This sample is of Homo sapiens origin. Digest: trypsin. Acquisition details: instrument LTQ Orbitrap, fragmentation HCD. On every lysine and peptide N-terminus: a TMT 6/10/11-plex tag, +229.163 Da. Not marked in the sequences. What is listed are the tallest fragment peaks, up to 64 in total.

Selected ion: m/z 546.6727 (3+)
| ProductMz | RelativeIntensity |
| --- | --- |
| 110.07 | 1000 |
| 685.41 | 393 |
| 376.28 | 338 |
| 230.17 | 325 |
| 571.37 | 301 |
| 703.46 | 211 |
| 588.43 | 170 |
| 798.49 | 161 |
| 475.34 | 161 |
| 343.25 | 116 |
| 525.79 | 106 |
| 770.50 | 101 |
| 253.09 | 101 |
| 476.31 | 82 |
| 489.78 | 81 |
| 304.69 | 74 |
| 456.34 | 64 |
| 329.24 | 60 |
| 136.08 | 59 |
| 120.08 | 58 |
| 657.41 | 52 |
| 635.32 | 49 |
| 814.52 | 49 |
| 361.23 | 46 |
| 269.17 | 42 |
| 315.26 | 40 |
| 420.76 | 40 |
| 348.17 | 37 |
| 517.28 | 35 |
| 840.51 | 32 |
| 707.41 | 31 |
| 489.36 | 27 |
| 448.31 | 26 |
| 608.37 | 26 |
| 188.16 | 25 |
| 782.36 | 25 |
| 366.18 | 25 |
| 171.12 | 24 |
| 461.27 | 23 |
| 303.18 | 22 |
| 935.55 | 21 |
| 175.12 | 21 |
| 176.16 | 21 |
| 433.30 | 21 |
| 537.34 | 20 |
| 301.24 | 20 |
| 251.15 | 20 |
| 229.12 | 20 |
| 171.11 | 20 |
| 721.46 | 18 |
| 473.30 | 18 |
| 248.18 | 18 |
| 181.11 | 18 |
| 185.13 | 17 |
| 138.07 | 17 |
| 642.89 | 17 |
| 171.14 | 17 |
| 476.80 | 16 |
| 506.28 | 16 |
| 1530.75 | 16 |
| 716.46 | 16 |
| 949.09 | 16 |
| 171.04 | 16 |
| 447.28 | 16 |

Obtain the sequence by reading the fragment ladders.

The precursor ion (m/z 546.6727, charge 3+) has a neutral mass of 1636.996 Da.

y ladder as read from the C-terminus, with water plus a proton (19.018) as the base:
y1 376.28: +357.26 = K(+229.16)
y2 475.34: +99.06 = V
y3 588.43: +113.09 = L/I
y4 703.46: +115.03 = D
y5 840.51: +137.05 = H
The whole peptide (MH+) lies 797.49 above the last y ion, matching unidentified residues

b ladder from the N-terminus, baseline proton = 1.007:
b1 343.25: +342.24 = L/I with the terminal +229.16
b2 456.34: +113.09 = L/I
b3 571.37: +115.03 = D
b4 685.41: +114.04 = N
b5 798.49: +113.08 = L/I
b6 935.55: +137.06 = H

For the matched peptide, LLDNLHDLVK, the calculated mass is 1636.992 Da. The masses do not tell L from I, so that choice is not read from the ladders.

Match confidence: confident
Interpreted peaks: 376.28: y1 +K; 475.34: y2 +V; 588.43: y3 +L; 703.46: y4 +D; 840.51: y5 +H; 420.76: y5^2+; 343.25: b1 +L; 456.34: b2 +L; 571.37: b3 +D; 685.41: b4 +N; 798.49: b5 +L; 935.55: b6 +H; 525.79: b7^2+ +D; 517.28: b7-NH3^2+; 315.26: a1; 657.41: a4; 770.50: a5; 229.12: int(LD); 251.15: int(LH); 253.09: int(HD); 366.18: int(LHD); 110.07: Imm-H; 230.17: tag ion